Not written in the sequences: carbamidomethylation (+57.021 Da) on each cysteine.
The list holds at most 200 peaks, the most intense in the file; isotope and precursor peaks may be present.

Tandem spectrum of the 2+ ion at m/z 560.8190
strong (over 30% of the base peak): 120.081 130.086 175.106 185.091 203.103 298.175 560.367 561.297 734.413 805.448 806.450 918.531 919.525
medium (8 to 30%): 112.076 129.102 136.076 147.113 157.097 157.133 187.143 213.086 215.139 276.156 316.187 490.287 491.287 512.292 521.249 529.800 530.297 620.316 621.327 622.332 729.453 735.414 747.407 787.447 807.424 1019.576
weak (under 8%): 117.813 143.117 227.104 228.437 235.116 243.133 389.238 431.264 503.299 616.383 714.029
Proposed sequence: TTLALMTLEK
Confidence: 0.99
Close rivals: none close
Modifications: none | Mass error: +2.2 ppm | Cleavages seen: 9 of 9 | From protein: Schlafen family member 5 (Slfn5, A0A096MK60) | Location: 636-645 | Residues whose order the peaks leave open: none
Fragment ions: y7 (805.45); y8 (918.53); y6 (734.41); a2 (175.11); y1-17 (130.09); b2 (203.10); b2-18 (185.09); y7 iso1 (806.45); b3-18 (298.18); y5 (621.33); y4 (490.29); int TL (215.14); int TL-28 (187.14); y6 iso1 (735.41); y1 (147.11); y1-18 (129.10); y2 (276.16); y4 iso1 (491.29); b3 (316.19); y9 (1019.58); y5 iso1 (622.33); int LE (243.13); y3 (389.24)

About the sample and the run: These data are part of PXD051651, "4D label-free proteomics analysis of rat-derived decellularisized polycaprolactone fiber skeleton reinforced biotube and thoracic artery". The sample was prepared from Rattus norvegicus. The sample: material: decellularized polycaprolactone fiber reinforced biotube. Protease: trypsin. For these measurements the instrument was Orbitrap Fusion and fragmentation was done by HCD.